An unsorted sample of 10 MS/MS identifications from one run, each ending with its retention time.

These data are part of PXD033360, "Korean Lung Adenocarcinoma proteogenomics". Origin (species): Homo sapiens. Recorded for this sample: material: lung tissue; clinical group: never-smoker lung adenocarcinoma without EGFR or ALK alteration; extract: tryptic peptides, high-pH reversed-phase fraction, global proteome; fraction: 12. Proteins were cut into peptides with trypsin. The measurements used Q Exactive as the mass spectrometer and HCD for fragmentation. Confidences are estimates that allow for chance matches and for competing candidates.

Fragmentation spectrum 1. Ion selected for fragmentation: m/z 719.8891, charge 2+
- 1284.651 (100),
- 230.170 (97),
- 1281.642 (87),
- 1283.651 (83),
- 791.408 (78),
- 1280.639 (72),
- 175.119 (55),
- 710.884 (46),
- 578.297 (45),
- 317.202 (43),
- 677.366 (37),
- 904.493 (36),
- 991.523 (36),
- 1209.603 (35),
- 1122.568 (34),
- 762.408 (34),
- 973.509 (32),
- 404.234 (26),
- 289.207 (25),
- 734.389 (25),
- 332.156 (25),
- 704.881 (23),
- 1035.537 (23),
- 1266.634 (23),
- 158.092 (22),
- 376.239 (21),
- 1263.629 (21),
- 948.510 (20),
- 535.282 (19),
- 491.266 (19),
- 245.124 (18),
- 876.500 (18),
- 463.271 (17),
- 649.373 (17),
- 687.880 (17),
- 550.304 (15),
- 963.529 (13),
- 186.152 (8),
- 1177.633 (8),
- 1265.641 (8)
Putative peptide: [TMT6plex]-SSSSVGGLSVSSR (secure)
Marked peaks: 158.092 [y1-NH3]; 175.119 [y1]; 230.170 [cleaved tag]; 245.124 [y2-NH3]; 289.207 [a1]; 317.202 [b1]; 332.156 [y3-NH3]; 376.239 [a2]; 404.234 [b2]; 463.271 [a3]; 491.266 [b3]; 535.282 [y5]; 550.304 [a4]; 578.297 [b4]; 649.373 [a5]; 677.366 [b5]; 710.884 [prec-H2O^2+]; 734.389 [b6]; 762.408 [y8]; 791.408 [b7]; 876.500 [a8]; 904.493 [b8]; 948.510 [y10]; 963.529 [a9]; 973.509 [b9-H2O]; 991.523 [b9]; 1035.537 [y11]; 1122.568 [y12]; 1177.633 [b11]
Retention time: 83.1 min

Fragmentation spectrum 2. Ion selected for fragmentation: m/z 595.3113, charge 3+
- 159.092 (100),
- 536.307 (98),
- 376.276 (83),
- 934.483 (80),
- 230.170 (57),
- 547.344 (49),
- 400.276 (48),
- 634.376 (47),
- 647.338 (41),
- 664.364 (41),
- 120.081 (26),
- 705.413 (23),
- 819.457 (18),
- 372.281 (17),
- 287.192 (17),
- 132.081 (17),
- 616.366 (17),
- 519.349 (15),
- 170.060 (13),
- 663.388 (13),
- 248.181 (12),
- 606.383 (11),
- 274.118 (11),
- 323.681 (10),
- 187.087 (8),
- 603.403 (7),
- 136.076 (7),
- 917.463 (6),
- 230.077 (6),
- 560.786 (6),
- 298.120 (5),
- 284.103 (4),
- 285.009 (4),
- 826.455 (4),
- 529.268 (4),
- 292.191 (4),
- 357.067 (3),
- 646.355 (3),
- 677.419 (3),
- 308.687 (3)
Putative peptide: [TMT6plex]-GLFSANDWQC[Carbamidomethyl]K[TMT6plex] (secure)
Marked peaks: 120.081 [Imm-F]; 159.092 [Imm-W]; 230.077 [int(ND)]; 230.170 [cleaved tag]; 287.192 [b1]; 372.281 [a2]; 376.276 [y1]; 400.276 [b2]; 519.349 [a3]; 536.307 [y2]; 547.344 [b3]; 606.383 [a4]; 616.366 [b4-H2O]; 634.376 [b4]; 646.355 [y3-H2O]; 647.338 [y3-NH3]; 664.364 [y3]; 677.419 [a5]; 705.413 [b5]; 819.457 [b6]; 917.463 [b7-NH3]; 934.483 [b7]
Retention time: 141.8 min

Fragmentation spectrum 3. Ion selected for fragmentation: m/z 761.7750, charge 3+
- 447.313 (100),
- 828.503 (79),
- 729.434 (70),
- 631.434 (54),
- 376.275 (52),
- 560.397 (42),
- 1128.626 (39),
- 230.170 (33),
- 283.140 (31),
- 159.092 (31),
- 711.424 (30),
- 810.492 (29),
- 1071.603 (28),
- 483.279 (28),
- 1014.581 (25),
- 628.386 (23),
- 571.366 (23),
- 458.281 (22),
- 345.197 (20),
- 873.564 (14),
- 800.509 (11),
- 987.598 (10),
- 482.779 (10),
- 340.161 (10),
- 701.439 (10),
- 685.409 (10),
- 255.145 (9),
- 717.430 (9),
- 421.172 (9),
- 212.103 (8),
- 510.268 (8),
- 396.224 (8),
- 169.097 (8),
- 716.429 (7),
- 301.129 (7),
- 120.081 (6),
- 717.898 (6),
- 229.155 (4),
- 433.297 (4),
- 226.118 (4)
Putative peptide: [TMT6plex]-DLLGTVWGGPANLEAIAK[TMT6plex] (secure)
Marked peaks: 159.092 [Imm-W]; 169.097 [int(PA)]; 212.103 [int(GGP)]; 226.118 [int(GPA)]; 230.170 [cleaved tag]; 283.140 [int(PAN)]; 301.129 [int(WGG)]; 340.161 [int(GPAN)]; 345.197 [b1]; 376.275 [y1]; 396.224 [int(PANL)]; 447.313 [y2]; 458.281 [b2]; 560.397 [y3]; 571.366 [b3]; 628.386 [b4]; 631.434 [y4]; 701.439 [a5]; 711.424 [b5-H2O]; 729.434 [b5]; 800.509 [a6]; 810.492 [b6-H2O]; 828.503 [b6]; 873.564 [y6]; 987.598 [y7]; 1014.581 [b7]; 1071.603 [b8]; 1128.626 [b9]
Retention time: 168.2 min

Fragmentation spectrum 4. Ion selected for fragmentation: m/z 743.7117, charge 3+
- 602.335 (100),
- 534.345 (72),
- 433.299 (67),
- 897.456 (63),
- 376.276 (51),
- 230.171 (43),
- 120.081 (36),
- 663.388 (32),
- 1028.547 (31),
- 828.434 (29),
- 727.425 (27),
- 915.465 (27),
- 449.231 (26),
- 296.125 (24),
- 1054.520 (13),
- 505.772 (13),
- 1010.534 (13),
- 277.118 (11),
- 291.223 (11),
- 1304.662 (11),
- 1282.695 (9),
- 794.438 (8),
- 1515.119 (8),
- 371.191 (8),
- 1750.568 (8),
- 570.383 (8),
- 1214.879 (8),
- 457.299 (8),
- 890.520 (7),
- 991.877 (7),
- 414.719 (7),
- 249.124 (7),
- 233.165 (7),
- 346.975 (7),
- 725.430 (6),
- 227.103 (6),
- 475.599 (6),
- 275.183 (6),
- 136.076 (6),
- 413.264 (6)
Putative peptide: [TMT6plex]-GSLDPESIFEMMETGK[TMT6plex] (secure)
Marked peaks: 120.081 [Imm-F]; 227.103 [int(PE)]; 230.171 [cleaved tag]; 249.124 [int(FE-CO)]; 277.118 [int(FE)]; 376.276 [y1]; 433.299 [y2]; 534.345 [y3]; 602.335 [b4]; 663.388 [y4]; 794.438 [y5]; 828.434 [b6]; 897.456 [b7-H2O]; 915.465 [b7]; 1010.534 [b8-H2O]; 1028.547 [b8]; 1054.520 [y7]; 1304.662 [b10]
Retention time: 173.8 min

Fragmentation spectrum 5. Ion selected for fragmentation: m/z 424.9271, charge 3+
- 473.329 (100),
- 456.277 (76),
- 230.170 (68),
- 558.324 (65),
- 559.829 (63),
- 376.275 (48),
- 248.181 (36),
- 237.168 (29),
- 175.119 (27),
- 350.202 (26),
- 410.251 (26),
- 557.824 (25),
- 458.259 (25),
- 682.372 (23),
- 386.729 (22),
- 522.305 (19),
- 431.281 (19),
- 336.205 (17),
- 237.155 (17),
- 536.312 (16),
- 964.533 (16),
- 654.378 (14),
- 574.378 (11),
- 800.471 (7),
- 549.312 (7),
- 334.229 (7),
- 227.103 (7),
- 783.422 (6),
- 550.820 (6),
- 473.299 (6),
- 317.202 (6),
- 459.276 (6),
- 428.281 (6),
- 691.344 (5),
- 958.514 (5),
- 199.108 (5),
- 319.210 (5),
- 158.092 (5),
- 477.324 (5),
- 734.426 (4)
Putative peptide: [TMT6plex]-SRPETPK[TMT6plex] (secure)
Marked peaks: 230.170 [cleaved tag]; 237.155 [b2^2+]; 237.168 [y2^2+]; 317.202 [b1]; 350.202 [b4^2+]; 376.275 [y1]; 456.277 [b2-NH3]; 473.299 [b2]; 473.329 [y2]; 574.378 [y3]; 682.372 [b4-NH3]; 783.422 [b5-NH3]; 800.471 [y5]
Retention time: 52.4 min

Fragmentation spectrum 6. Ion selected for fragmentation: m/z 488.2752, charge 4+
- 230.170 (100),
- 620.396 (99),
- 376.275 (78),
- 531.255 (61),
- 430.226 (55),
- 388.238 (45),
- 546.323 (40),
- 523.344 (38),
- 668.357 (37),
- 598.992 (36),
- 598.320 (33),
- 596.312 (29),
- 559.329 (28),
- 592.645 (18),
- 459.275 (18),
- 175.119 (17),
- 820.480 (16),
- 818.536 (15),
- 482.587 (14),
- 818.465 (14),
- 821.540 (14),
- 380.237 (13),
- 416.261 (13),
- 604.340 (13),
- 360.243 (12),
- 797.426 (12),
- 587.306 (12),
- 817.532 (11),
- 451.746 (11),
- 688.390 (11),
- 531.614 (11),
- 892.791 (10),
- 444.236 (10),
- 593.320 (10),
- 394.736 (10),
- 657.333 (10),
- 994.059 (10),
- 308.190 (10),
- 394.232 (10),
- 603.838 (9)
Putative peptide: [TMT6plex]-SAAREDDSIRPFK[TMT6plex] (secure)
Marked peaks: 230.170 [cleaved tag]; 308.190 [b4^2+]; 360.243 [a2]; 376.275 [y1]; 380.237 [y4-NH3^2+]; 388.238 [b2]; 430.226 [b6^2+]; 444.236 [b10^3+]; 459.275 [b3]; 523.344 [y2]; 531.255 [b8^2+]; 546.323 [y7^2+]; 603.838 [y8^2+]; 604.340 [y8^2+ iso1]; 620.396 [y3]; 657.333 [b10-NH3^2+]; 668.357 [y9^2+]
Retention time: 84.4 min

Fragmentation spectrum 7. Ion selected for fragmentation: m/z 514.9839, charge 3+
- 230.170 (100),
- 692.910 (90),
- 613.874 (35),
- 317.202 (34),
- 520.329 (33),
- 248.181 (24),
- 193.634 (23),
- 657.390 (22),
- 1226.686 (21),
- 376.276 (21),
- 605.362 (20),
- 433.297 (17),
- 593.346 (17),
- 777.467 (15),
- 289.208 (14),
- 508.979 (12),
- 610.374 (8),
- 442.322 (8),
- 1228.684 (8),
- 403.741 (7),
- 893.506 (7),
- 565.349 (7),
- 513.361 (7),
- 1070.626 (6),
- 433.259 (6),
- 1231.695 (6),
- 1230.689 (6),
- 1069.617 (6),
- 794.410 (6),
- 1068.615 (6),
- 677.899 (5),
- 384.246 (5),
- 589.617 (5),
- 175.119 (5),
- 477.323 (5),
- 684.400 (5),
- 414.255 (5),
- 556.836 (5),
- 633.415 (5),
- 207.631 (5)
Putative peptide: [TMT6plex]-SPPVRGSLSGK[TMT6plex] (secure)
Marked peaks: 230.170 [cleaved tag]; 289.208 [a1]; 317.202 [b1]; 376.276 [y1]; 403.741 [b6-NH3^2+]; 414.255 [b2]; 433.297 [y2]; 508.979 [prec-H2O^3+]; 520.329 [y3]; 556.836 [y9-NH3^2+]; 565.349 [y9^2+]; 605.362 [y10-NH3^2+]; 610.374 [b4]; 613.874 [y10^2+]; 633.415 [y4]; 777.467 [y6]; 893.506 [b7-NH3]
Retention time: 75.9 min

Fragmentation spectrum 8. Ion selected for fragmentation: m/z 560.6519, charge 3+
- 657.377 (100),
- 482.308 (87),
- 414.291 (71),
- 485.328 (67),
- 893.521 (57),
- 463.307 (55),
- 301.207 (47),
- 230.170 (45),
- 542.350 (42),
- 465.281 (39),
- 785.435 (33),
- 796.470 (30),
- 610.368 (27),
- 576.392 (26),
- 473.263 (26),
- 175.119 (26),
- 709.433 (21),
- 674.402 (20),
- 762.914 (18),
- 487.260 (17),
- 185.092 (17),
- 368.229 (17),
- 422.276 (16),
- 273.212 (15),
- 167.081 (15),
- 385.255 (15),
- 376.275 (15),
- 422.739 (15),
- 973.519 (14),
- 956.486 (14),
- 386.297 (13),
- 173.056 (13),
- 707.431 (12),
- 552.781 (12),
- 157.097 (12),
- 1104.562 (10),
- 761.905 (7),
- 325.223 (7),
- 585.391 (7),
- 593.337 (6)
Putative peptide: [TMT6plex]-LRDTEEMLSK[TMT6plex] (secure)
Marked peaks: 230.170 [cleaved tag]; 376.275 [y1]; 422.739 [b5^2+]; 463.307 [y2]; 487.260 [b6^2+]; 552.781 [b7^2+]; 576.392 [y3]; 707.431 [y4]; 956.486 [b6-NH3]; 973.519 [b6]; 1104.562 [b7]
Retention time: 111.3 min

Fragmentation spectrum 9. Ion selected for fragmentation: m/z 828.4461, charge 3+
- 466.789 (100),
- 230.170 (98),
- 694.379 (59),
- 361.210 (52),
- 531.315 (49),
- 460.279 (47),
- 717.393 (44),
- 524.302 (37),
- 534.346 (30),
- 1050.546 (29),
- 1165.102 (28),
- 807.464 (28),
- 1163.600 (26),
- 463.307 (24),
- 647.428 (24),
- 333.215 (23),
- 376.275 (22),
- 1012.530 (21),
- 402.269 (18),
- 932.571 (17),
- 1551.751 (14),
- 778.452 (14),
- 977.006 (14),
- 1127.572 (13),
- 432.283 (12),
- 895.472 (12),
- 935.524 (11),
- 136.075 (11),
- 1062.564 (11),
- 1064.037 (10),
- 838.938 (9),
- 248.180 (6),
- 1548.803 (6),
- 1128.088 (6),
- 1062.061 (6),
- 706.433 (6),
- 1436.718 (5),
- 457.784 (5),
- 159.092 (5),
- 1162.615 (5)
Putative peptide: [TMT6plex]-MVAYLQDSALDDERLASK[TMT6plex] (secure)
Marked peaks: 136.075 [Imm-Y]; 230.170 [cleaved tag]; 333.215 [a1]; 361.210 [b1]; 376.275 [y1]; 402.269 [y5^2+]; 432.283 [a2]; 457.784 [y6-H2O^2+]; 460.279 [b2]; 463.307 [y2]; 466.789 [y6^2+]; 524.302 [y7^2+]; 531.315 [b3]; 534.346 [y3]; 647.428 [y4]; 694.379 [b4]; 717.393 [y11^2+]; 807.464 [b5]; 838.938 [y13^2+]; 895.472 [y14^2+]; 932.571 [y6]; 935.524 [b6]; 977.006 [y15^2+]; 1012.530 [y16^2+]; 1050.546 [b7]; 1062.061 [y17^2+]; 1062.564 [y17^2+ iso1]; 1162.615 [y8]; 1436.718 [b11]; 1548.803 [y12]; 1551.751 [b12]
Retention time: 146.3 min

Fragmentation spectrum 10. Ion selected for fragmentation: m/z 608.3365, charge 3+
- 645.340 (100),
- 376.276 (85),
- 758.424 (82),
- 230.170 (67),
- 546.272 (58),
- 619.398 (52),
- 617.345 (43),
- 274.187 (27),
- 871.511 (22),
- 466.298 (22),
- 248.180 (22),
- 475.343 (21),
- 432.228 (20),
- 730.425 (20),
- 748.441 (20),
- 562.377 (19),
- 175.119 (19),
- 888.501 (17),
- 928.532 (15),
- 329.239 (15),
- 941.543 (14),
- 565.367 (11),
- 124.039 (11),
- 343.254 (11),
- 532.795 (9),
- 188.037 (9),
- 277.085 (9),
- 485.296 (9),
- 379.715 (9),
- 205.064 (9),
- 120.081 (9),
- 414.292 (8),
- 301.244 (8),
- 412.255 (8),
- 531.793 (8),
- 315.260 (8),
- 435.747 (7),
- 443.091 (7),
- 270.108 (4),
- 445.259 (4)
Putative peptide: [TMT6plex]-SDNVLLGM[Oxidation]EGSVK[TMT6plex] (secure)
Marked peaks: 205.064 [int(GM[Oxidation])]; 230.170 [cleaved tag]; 277.085 [int(M[Oxidation]E)]; 376.276 [y1]; 432.228 [b2]; 475.343 [y2]; 546.272 [b3]; 562.377 [y3]; 617.345 [a4]; 619.398 [y4]; 645.340 [b4]; 730.425 [y5-H2O]; 748.441 [y5]; 758.424 [b5]; 871.511 [b6]; 888.501 [y7-CH4SO]; 928.532 [b7]
Retention time: 119.3 min